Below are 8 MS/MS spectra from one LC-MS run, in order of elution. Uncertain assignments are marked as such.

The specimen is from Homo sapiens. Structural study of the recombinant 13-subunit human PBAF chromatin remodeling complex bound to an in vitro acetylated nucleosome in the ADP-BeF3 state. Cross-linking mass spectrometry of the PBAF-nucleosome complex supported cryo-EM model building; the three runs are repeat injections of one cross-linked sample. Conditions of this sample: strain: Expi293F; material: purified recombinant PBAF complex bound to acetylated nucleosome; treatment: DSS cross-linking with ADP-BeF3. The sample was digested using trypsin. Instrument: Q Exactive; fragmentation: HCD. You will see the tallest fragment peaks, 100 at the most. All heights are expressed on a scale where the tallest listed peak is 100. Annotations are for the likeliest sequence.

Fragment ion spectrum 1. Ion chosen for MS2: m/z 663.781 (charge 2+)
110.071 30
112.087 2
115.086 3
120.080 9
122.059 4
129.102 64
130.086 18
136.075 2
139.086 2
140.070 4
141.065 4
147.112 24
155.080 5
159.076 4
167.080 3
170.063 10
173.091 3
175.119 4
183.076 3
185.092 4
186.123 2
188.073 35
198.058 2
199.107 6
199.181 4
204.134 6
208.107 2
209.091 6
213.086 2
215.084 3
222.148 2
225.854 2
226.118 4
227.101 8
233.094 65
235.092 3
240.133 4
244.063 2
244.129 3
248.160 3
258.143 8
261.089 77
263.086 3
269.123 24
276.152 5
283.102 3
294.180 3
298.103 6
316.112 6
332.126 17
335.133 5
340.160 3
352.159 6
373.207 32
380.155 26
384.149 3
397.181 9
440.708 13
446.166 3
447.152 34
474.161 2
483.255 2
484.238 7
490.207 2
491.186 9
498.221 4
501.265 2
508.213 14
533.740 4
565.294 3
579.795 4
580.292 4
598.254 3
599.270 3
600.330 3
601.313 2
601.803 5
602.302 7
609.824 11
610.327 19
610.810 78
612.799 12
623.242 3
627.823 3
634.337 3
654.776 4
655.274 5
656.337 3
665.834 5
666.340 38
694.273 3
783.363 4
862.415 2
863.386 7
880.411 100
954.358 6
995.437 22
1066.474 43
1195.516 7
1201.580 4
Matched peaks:
147.112 y1
276.152 y2
373.207 y3
501.265 y4
783.363 y7
880.411 y8
440.708 y8²⁺
995.437 y9
498.221 y9²⁺
1066.474 y10
533.740 y10²⁺
1195.516 y11
261.089 b2
332.126 b3
447.152 b4
954.358 b9
129.102 y1-H2O
130.086 y1-NH3
258.143 y2-H2O
483.255 y4-H2O
484.238 y4-NH3
863.386 y8-NH3
233.094 a2
654.776 prec-H2O²⁺
655.274 prec-NH3²⁺
185.092 internal DP-CO
199.107 internal PE-CO
209.091 internal PE-H2O
213.086 internal DP
226.118 internal QP
227.101 internal PE
283.102 internal D(-18.01)GQ
298.103 internal EAD-H2O
316.112 internal EAD
380.155 internal PD(-18.01)GQ
508.213 internal PD(-18.01)GQQ
Match: MEADPD(-18.01)GQQPEK [85%]
Modified residues: dehydration on D6; Molecular formula: C54H83N15O22S; Calculated mass: 1325.5558 Da; Explained intensity: 59%; Cleavages seen: 9 of 11; Order taken from the database: D6-Q8

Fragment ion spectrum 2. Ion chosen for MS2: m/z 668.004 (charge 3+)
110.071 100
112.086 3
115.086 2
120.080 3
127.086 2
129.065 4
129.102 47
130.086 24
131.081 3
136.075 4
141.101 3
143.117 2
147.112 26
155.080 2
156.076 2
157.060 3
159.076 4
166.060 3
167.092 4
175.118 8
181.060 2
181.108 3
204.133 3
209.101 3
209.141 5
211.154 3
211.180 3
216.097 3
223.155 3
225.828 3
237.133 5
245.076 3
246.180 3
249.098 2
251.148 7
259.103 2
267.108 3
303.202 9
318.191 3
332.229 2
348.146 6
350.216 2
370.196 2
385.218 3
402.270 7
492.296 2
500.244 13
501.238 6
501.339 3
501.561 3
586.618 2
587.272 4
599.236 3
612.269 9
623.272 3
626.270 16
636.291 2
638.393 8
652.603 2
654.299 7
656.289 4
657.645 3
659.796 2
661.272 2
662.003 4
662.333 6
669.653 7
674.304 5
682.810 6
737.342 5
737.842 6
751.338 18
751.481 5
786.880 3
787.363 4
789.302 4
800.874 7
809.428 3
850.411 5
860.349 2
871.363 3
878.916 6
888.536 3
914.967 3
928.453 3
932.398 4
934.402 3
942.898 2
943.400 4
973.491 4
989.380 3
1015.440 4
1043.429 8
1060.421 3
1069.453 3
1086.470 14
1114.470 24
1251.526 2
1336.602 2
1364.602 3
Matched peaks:
147.112 y1
246.180 y2
303.202 y3
402.270 y4
501.339 y5
638.393 y6
751.481 y7
888.536 y8
385.218 b3
500.244 b4
587.272 b5
674.304 b6
932.398 b9
1043.429 b10
1114.470 b11
1251.526 b12
626.270 b12²⁺
1364.602 b13
682.810 b13²⁺
751.338 b14²⁺
800.874 b15²⁺
850.411 b16²⁺
878.916 b17²⁺
928.453 b18²⁺
129.102 y1-H2O
130.086 y1-NH3
120.080 b2-NH3²⁺
656.289 b6-H2O
1015.440 a10
1086.470 a11
662.003 prec-H2O³⁺
662.333 prec-NH3³⁺
181.108 internal AH-CO
209.101 internal AH
223.155 internal HI-CO
237.133 internal HV
245.076 internal ED
251.148 internal HI
259.103 internal SNG
350.216 internal IHV
110.071 imm(H)
112.086 imm(R-NH3)
Match: RVEDSSSNGQ(-17.03)AHIHVVGVK [60%] / RVEDSSSN(-17.03)GQAHIHVVGVK [15%]

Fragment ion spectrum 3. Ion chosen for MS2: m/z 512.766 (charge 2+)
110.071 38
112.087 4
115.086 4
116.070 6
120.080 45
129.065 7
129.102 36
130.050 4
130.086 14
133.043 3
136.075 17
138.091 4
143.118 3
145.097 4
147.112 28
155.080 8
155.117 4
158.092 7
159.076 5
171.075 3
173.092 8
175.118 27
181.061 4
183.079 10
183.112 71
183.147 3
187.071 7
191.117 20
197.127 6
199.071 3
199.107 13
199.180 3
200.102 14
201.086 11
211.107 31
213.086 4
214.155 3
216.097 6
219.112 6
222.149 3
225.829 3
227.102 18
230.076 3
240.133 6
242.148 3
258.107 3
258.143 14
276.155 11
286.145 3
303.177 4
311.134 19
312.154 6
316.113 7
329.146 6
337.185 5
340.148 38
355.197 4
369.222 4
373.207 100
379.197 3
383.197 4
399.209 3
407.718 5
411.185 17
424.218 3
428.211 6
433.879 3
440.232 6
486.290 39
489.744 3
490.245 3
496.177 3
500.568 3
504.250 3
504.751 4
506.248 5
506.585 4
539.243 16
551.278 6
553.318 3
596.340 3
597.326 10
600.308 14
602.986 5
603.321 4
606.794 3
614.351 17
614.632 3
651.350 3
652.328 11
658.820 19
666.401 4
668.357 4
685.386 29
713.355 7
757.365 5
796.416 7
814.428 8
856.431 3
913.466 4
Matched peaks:
147.112 y1
276.155 y2
373.207 y3
486.290 y4
614.351 y5
685.386 y6
814.428 y7
407.718 y7²⁺
211.107 b2
340.148 b3
411.185 b4
539.243 b5
652.328 b6
129.102 y1-H2O
130.086 y1-NH3
258.143 y2-H2O
355.197 y3-H2O
596.340 y5-H2O
597.326 y5-NH3
668.357 y6-NH3
796.416 y7-H2O
183.112 a2
312.154 a3
504.250 prec-NH3²⁺
173.092 internal EA-CO
199.107 internal PE-CO
200.102 internal AQ
201.086 internal EA
214.155 internal QL-CO
227.102 internal PE
242.148 internal QL
311.134 internal EAQ-H2O
329.146 internal EAQ
428.211 internal VEAQ
504.751 prec-NH3²⁺ isotope
Match: (-18.01)-EVEAQLPEK [75%]

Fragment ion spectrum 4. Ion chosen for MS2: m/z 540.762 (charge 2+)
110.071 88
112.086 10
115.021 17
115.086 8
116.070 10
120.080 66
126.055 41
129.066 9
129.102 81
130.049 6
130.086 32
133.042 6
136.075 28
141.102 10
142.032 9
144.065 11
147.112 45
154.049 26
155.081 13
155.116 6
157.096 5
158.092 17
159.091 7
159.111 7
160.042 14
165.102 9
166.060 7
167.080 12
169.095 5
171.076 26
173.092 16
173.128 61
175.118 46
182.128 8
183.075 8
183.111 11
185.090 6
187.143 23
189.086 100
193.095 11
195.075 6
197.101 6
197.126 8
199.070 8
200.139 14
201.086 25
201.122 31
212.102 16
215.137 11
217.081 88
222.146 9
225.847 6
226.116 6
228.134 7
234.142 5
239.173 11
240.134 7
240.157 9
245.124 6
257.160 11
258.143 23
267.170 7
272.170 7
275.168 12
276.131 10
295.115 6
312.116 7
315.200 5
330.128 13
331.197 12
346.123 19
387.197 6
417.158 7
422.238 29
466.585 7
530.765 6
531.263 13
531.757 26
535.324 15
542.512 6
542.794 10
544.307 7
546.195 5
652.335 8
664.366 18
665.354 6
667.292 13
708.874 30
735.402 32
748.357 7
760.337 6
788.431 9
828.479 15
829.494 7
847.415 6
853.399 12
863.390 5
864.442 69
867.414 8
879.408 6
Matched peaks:
147.112 y1
275.168 y2
422.238 y3
535.324 y4
664.366 y5
735.402 y6
864.442 y7
217.081 b2
346.123 b3
417.158 b4
546.195 b5
129.102 y1-H2O
130.086 y1-NH3
257.160 y2-H2O
258.143 y2-NH3
847.415 y7-NH3
199.070 b2-H2O
189.086 a2
531.757 prec-H2O²⁺
312.116 internal EEA-H2O
330.128 internal EEA
120.080 imm(F)
Match: SEEAEIFQK [99%]
Modified residues: none; Molecular formula: C47H73N11O18; Calculated mass: 1079.5135 Da; Explained intensity: 41%; Cleavages seen: 7 of 8; Order taken from the database: S1-E2

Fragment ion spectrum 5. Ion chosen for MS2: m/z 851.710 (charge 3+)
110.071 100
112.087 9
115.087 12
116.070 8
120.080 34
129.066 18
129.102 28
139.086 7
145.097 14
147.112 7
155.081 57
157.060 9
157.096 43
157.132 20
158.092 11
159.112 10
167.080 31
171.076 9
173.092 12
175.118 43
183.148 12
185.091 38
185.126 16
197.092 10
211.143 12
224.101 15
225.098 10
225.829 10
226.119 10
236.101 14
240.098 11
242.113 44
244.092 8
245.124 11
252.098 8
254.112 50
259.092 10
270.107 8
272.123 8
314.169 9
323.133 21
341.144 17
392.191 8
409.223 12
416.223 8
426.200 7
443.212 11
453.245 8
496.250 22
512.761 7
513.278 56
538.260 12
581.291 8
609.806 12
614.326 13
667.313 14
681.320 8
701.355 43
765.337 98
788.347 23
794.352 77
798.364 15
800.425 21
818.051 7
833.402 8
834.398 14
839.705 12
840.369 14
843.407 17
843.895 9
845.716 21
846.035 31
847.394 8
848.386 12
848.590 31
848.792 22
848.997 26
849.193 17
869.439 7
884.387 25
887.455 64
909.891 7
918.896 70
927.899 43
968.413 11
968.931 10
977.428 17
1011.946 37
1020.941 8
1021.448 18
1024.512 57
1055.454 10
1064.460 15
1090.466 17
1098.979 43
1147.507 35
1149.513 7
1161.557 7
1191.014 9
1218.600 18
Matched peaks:
175.118 y1
416.223 y4
513.278 y5
614.326 y6
701.355 y7
800.425 y8
887.455 y9
1024.512 y10
512.761 y10²⁺
1161.557 y11
581.291 y11²⁺
1218.600 y12
609.806 y12²⁺
667.313 y13²⁺
798.364 y15²⁺
884.387 y17²⁺
927.899 y18²⁺
977.428 y19²⁺
1011.946 y20²⁺
1055.454 y21²⁺
1098.979 y22²⁺
1147.507 y23²⁺
765.337 y23³⁺
1191.014 y24²⁺
794.352 y24³⁺
173.092 b2
1020.941 b21²⁺
158.092 y1-NH3
245.124 y2-NH3
496.250 y5-NH3
869.439 y9-H2O
918.896 y18-H2O²⁺
968.931 y19-NH3²⁺
1090.466 y22-NH3²⁺
155.081 b2-H2O
242.113 b3-H2O
426.200 b5-H2O
681.320 b8-H2O
145.097 a2
845.716 prec-H2O³⁺
846.035 prec-NH3³⁺
129.066 internal SS(-18.01)-CO
157.060 internal SS(-18.01)
157.096 internal SP-CO
167.080 internal SP-H2O
185.091 internal SP
225.098 internal HS
244.092 internal SSS(-18.01)
254.112 internal SPS-H2O
272.123 internal SPS
341.144 internal PSSS(-18.01)
110.071 imm(H)
112.087 imm(R-NH3)
120.080 imm(F)
1021.448 b21²⁺ isotope
Match: ATSPSSS(-18.01)VSGDFDDGHHSVSTPGPSR [65%] / ATSPS(-18.01)SSVSGDFDDGHHSVSTPGPSR [15%] / ATSPSS(-18.01)SVSGDFDDGHHSVSTPGPSR [5%]

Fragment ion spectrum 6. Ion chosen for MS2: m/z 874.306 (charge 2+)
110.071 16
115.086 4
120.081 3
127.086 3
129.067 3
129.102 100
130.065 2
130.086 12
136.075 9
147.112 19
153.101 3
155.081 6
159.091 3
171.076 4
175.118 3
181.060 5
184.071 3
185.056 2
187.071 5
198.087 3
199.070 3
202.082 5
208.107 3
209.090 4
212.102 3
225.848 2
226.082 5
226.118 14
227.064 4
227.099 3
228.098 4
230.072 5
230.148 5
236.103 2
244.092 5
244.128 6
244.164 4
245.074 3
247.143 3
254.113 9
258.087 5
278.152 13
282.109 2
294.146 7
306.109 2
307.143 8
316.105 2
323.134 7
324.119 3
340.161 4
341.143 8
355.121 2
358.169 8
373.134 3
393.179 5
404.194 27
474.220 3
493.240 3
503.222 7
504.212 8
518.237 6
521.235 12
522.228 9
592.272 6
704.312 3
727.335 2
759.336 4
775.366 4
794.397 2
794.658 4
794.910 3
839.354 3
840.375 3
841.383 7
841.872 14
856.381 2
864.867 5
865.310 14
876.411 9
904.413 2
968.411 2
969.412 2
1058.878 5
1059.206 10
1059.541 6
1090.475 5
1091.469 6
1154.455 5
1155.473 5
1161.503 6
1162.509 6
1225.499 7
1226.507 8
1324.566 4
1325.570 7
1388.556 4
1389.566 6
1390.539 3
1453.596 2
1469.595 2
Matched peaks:
147.112 y1
307.143 y2
404.194 y3
518.237 y4
704.312 y5
244.092 b2
373.134 b3
129.102 y1-H2O
130.086 y1-NH3
226.082 b2-H2O
227.064 b2-NH3
355.121 b3-H2O
865.310 prec-H2O²⁺
159.091 imm(W)
Match: QDENDDDD(-18.01)DWNPC(+57.02)K [20%] / QDENDDDDD(-18.01)WNPC(+57.02)K [20%] / QDENDD(-18.01)DDDWNPC(+57.02)K [20%] / QDENDDD(-18.01)DDWNPC(+57.02)K [20%]

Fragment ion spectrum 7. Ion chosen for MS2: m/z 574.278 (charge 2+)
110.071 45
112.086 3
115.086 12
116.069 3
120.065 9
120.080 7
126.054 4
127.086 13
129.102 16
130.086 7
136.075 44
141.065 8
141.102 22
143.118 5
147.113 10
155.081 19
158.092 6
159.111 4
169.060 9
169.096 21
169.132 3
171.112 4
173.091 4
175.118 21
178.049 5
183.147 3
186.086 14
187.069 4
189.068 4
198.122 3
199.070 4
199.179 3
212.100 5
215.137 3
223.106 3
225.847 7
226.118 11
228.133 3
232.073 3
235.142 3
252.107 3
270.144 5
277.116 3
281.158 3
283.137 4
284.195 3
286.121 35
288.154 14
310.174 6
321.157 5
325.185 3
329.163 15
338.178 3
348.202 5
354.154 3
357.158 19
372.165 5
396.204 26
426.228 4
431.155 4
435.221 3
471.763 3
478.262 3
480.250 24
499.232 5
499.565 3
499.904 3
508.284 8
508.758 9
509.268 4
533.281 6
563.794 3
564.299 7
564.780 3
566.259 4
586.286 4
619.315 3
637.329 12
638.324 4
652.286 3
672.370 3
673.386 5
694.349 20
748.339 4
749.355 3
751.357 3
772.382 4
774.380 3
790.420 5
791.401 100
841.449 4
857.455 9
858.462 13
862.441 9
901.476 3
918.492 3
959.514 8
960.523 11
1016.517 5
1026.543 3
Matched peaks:
175.118 y1
338.178 y2
508.284 y4
637.329 y5
694.349 y6
791.401 y7
396.204 y7²⁺
862.441 y8
480.250 y9²⁺
1016.517 y10
508.758 y10²⁺
189.068 b2
286.121 b3
357.158 b4
158.092 y1-NH3
321.157 y2-NH3
774.380 y7-NH3
329.163 a4
127.086 internal GP-CO
141.102 internal PA-CO
143.118 internal GL-CO
155.081 internal GP
169.096 internal PA
171.112 internal GL
187.069 internal GQ(+0.98)
226.118 internal GPA
112.086 imm(R-NH3)
136.075 imm(Y)
Match: MGPAPGQ(+0.98)GLYR [95%]
Modified residues: deamidation on Q7; Molecular formula: C50H78N14O15S; Calculated mass: 1146.5492 Da; Explained intensity: 54%; Cleavages seen: 9 of 10; Order taken from the database: G8-L9

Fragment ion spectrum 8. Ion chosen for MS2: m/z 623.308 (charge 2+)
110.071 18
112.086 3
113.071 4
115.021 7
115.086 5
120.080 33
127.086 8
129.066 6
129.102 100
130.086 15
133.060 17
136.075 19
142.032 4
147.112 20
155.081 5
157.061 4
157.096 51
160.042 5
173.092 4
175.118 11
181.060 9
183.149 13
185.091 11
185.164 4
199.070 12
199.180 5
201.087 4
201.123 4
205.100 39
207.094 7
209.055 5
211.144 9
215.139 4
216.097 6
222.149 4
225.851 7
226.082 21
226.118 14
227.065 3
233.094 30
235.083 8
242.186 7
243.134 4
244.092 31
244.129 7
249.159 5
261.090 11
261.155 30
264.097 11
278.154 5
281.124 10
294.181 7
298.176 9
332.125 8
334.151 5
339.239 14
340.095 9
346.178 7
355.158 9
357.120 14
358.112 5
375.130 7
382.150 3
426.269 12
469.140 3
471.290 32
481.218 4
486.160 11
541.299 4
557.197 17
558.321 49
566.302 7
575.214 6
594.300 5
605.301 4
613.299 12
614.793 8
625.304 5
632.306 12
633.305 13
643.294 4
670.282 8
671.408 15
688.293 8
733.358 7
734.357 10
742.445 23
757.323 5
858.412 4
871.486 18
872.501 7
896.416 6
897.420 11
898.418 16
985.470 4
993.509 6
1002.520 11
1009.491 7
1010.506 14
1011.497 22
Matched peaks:
133.060 y1
261.155 y2
471.290 y4
558.321 y5
671.408 y6
742.445 y7
871.486 y8
1002.520 y9
244.092 b2
375.130 b3
575.214 b5
688.293 b6
985.470 b9
244.129 y2-NH3
541.299 y5-NH3
226.082 b2-H2O
227.065 b2-NH3
357.120 b3-H2O
358.112 b3-NH3
486.160 b4-H2O
557.197 b5-H2O
670.282 b6-H2O
757.323 b7-H2O
216.097 a2
614.793 prec-NH3²⁺
298.176 internal ISP
332.125 internal MEA
339.239 internal PLK
426.269 internal SPLK
Match: ENMEAISPLKN [99%]
Modified residues: none; Molecular formula: C52H88N14O19S; Calculated mass: 1244.6071 Da; Explained intensity: 34%; Cleavages seen: 8 of 10; Order taken from the database: E1-N2, P8-L9